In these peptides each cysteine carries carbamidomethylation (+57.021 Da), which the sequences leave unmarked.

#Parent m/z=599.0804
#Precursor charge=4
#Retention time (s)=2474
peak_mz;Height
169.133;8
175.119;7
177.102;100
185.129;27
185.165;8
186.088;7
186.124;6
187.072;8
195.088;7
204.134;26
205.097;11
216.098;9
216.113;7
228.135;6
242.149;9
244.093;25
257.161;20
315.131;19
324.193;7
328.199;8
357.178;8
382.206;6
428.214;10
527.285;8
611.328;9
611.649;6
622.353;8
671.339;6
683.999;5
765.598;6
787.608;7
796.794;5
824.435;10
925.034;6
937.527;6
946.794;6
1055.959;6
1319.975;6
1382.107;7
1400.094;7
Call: IADQLVVGGGIANTFIAAAGHNVGK [probable]
Neutral mass: 2392.292 Da
Residues whose order the peaks leave open: I1-A2, D3-Q4, L5-F15, G20-V23, G24-K25
Assignments: 204.134 -> y2, 611.328 -> y6, 824.435 -> y9, 937.527 -> y10, 185.129 -> b2, 428.214 -> b4, 186.124 -> y2-H2O, 622.353 -> b6-H2O, 228.135 -> GGI internal, 242.149 -> GIA internal, 315.131 -> ADQ internal, 357.178 -> DQL internal

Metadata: Species sampled: Vibrio anguillarum. Proteolysis was carried out with trypsin. Instrument: Q Exactive, HCD.